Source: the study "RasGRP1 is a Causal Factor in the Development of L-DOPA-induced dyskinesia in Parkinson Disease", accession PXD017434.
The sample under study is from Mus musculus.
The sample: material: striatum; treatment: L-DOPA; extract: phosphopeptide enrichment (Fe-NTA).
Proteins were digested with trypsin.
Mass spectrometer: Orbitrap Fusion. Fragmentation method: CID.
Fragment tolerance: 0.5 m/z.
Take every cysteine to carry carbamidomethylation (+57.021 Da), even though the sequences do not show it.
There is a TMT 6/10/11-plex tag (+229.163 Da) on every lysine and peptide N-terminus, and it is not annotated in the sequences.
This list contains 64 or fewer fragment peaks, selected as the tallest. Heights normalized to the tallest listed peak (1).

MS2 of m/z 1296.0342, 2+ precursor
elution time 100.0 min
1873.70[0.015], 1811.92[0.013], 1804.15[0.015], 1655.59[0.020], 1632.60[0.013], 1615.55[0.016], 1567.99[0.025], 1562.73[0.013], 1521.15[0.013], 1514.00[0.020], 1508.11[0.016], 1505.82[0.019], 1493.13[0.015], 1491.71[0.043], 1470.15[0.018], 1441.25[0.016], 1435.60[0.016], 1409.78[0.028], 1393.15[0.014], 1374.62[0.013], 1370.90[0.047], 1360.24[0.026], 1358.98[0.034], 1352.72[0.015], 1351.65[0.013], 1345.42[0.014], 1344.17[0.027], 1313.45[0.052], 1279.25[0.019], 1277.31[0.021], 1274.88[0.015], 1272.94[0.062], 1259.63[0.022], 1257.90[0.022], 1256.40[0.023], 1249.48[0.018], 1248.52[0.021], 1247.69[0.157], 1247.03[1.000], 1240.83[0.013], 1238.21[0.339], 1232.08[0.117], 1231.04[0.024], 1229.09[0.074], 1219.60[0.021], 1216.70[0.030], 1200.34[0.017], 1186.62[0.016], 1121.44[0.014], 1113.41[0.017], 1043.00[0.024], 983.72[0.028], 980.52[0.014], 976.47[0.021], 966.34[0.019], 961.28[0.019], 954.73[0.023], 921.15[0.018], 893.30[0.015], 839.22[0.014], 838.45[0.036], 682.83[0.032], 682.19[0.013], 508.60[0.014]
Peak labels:
976.47	y10
1655.59	y15
983.72	y18²⁺ +GSS(+79.97)
838.45	b8-H3PO4
1259.63	b11-H3PO4
1247.03	parent-H3PO4²⁺
Rank 1: AGPLGGSS(+79.97)YEEEEEEEGGGGGER
Probability correct: 50%
Close rivals: AGPLGGS(+79.97)SYEEEEEEEGGGGGER 40%
Localization is not certain.
Protein: Nectin-1 (Nectin1, Q9JKF6)
Protein positions: 427-449
Species: Mus musculus